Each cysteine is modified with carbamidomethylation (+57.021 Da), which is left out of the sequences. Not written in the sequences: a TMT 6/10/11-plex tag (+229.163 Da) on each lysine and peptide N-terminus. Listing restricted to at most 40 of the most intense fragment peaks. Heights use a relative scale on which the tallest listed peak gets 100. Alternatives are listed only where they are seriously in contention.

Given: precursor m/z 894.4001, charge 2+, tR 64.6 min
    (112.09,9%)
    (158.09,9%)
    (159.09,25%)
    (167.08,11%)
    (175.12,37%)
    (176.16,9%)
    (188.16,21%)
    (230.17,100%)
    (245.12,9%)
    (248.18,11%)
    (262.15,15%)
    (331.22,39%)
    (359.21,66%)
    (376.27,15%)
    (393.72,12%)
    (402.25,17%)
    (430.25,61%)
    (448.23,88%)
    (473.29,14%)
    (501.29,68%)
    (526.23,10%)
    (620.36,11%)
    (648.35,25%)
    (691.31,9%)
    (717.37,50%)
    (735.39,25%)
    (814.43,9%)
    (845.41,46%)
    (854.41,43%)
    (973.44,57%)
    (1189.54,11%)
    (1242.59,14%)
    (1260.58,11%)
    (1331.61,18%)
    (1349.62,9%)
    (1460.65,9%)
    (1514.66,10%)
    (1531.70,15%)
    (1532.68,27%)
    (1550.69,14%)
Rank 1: EAAFS(+79.97)PGQQDWSR - 99%
Modified residues: phosphorylation on S5 | Molecular formula: C72[13C]4H112N20[15N]O27P | Explained intensity: 78% | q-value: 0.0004 | From protein: 182 kDa tankyrase-1-binding protein (TNKS1BP1, Q9C0C2) | Species: Homo sapiens
Ions assigned: y1 = 175.12; y2 = 262.15; y3 = 448.23; y5 = 691.31; y8 = 973.44; b1 = 359.21; b2 = 430.25; b3 = 501.29; b4 = 648.35; y1-NH3 = 158.09; y2-NH3 = 245.12; y10-H3PO4 = 1189.54; y11-H3PO4 = 1260.58; y12-H3PO4 = 1331.61; b5-H3PO4 = 717.37; b6-H3PO4 = 814.43; b10-H3PO4 = 1242.59; a1 = 331.22; a2 = 402.25; a3 = 473.29; a4 = 620.36; p-H3PO4²⁺ = 845.41; int(PGQQD) = 526.23; imm R-NH3 = 112.09; imm W = 159.09; whole tag = 230.17

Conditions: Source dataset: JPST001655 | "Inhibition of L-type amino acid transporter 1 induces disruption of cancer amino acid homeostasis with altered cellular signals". Sample from Homo sapiens. The enzyme used for digestion was trypsin. MS/MS acquired on Q Exactive.